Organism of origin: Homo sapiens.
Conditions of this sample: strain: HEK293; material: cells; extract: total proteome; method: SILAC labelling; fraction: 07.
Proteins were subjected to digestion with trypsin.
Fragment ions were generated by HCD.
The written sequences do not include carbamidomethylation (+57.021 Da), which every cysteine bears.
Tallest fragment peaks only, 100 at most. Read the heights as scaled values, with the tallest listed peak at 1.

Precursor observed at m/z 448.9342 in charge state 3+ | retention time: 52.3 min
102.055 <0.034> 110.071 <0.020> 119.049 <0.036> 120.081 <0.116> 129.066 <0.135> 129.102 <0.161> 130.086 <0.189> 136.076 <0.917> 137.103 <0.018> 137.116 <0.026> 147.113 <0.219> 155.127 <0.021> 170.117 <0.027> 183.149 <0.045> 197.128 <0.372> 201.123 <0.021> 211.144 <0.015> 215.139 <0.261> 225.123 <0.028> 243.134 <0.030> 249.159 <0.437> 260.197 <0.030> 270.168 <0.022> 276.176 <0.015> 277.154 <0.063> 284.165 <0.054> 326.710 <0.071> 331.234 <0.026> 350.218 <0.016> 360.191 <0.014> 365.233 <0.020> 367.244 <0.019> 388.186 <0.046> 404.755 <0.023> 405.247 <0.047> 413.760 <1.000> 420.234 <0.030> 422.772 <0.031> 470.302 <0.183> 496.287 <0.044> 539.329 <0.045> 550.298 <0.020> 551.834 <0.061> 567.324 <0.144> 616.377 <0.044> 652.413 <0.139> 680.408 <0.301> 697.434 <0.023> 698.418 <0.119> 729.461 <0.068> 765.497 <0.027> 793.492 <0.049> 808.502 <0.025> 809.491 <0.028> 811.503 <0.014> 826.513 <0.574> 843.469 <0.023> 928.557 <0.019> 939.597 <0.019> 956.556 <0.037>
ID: EIYLPIREALK
Estimated confidence: firm
Modified residues: none | Molecular formula: C63H105N15O17 | Precursor error: -0.4 ppm | Bond coverage: 8 of 10 | Taxon: Homo sapiens | Order not shown by the fragments: E1-I2, R7-E8
Identified fragments: 102.055 (a1), 129.102 (y1-H2O), 130.086 (y1-NH3), 136.076 (imm. Y), 147.113 (y1), 183.149 (LP-CO internal), 211.144 (LP internal), 215.139 (a2), 225.123 (b2-H2O), 243.134 (b2), 249.159 (IY-CO internal), 260.197 (y2), 277.154 (IY internal), 331.234 (y3), 365.233 (y6++), 367.244 (PIR internal), 388.186 (b3-H2O), 404.755 (y7-H2O++), 405.247 (y7-NH3++), 413.760 (y7++), 470.302 (y8++), 496.287 (PIRE internal), 551.834 (y9++), 567.324 (PIREA internal), 616.377 (y5), 680.408 (PIREAL internal), 729.461 (y6), 808.502 (y7-H2O), 809.491 (y7-NH3), 826.513 (y7), 939.597 (y8)